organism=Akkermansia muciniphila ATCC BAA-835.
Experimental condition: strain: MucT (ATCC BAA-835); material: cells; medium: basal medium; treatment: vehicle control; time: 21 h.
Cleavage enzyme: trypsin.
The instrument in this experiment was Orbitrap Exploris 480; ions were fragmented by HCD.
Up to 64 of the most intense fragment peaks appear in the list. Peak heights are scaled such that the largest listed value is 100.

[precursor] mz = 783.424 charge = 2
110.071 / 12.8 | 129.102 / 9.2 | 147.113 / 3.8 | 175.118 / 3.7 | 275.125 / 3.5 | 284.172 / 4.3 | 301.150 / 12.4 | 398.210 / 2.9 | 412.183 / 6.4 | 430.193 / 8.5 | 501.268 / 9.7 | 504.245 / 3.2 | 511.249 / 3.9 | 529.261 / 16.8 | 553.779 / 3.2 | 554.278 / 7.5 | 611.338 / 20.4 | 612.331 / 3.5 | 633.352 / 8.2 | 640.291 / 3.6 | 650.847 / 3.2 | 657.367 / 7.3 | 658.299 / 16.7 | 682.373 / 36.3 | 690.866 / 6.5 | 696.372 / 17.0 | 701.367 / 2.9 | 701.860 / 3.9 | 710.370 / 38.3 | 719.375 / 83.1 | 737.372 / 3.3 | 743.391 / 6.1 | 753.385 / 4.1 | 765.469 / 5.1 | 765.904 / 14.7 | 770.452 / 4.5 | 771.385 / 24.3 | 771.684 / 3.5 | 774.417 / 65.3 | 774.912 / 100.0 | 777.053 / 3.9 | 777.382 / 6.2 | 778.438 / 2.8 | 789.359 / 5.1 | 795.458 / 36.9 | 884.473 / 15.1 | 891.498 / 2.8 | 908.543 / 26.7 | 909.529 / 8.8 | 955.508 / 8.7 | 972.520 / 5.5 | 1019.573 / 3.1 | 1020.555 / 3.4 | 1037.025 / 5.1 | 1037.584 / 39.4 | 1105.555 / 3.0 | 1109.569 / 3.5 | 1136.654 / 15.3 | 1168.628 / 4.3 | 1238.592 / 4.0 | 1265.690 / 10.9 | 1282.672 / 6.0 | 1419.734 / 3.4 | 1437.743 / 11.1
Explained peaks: 110.071 -> H immonium, 129.102 -> y1-H2O, 147.113 -> y1, 284.172 -> y2, 301.150 -> b3, 398.210 -> y3, 412.183 -> b4-H2O, 430.193 -> b4, 501.268 -> a5, 511.249 -> b5-H2O, 529.261 -> b5, 611.338 -> y5, 633.352 -> y11^2+, 640.291 -> b6-H2O, 658.299 -> b6, 682.373 -> y6, 690.866 -> y12^2+, 701.367 -> b13-H2O^2+, 701.860 -> b13-NH3^2+, 710.370 -> b13^2+, 719.375 -> y13^2+, 743.391 -> a7, 771.385 -> b7, 774.417 -> prec-H2O^2+, 774.912 -> prec-NH3^2+, 778.438 -> y7-NH3, 795.458 -> y7, 884.473 -> b8, 908.543 -> y8, 955.508 -> b9, 1019.573 -> y9-H2O, 1020.555 -> y9-NH3, 1037.584 -> y9, 1136.654 -> y10, 1168.628 -> b11, 1265.690 -> y11, 1282.672 -> b12, 1419.734 -> b13, 1437.743 -> y13
ID: KGDEVEIIAGRNHK
Probability correct: 0.99
Mods: none; Cleavages seen: 12 of 13; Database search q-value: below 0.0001; Observed mass: 1564.833 Da; Order not shown by the fragments: G10-R11